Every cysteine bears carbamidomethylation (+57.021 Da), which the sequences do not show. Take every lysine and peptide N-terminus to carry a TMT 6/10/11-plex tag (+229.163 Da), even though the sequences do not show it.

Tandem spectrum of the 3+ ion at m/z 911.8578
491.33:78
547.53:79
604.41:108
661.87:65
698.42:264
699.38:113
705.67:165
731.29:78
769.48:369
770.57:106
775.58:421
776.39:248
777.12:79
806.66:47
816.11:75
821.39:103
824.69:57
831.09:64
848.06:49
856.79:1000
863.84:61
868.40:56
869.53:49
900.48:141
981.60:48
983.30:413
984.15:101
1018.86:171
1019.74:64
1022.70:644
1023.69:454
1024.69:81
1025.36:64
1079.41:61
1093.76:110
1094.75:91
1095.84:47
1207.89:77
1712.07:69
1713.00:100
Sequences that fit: {"GAQVLGLLLLDSCAAPGVAPLDVVR": "very likely"}
Mods: only the fixed ones; Molecular formula: C119[13C]4H210N31[15N]O35S; Calculated mass: 2732.5462 Da; Precursor error: +2.0 ppm; Share of listed intensity explained: 66%; Bond coverage: 6 of 24; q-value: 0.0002; Protein: Uncharacterized protein (PAPYR_698, A0ABQ8UU90); Position in protein: 296-320; Residues the ladder does not order: G1-L8, D11-S12, C13-A14, P16-V18, A19-R25
Assigned peaks:
- b8 2+, 491.33
- y11 2+, 547.53
- b10 2+, 604.41
- y6 or b5, 698.42
- b12 2+, 705.67
- y7, 769.48
- y7 isotope, 770.57
- b14 2+, 821.39
- b15 2+, 856.79
- b8, 981.60
- b18 2+, 983.30
- y20 2+ or b19 2+, 1018.86
- y10, 1022.70
- y10 isotope, 1023.69
- y11, 1093.76
- b10, 1207.89
- b15, 1712.07

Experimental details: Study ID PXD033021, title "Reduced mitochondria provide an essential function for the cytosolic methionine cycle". Sample source (organism): Paratrimastix pyriformis. Experimental condition: material: cells; tmt channels: differential centrifugation subcellular fractions (LOPIT). Enzymatic digestion was performed using trypsin. MS instrument: Orbitrap Fusion | fragmentation: CID. Expect fragment mass errors of up to 0.5 m/z.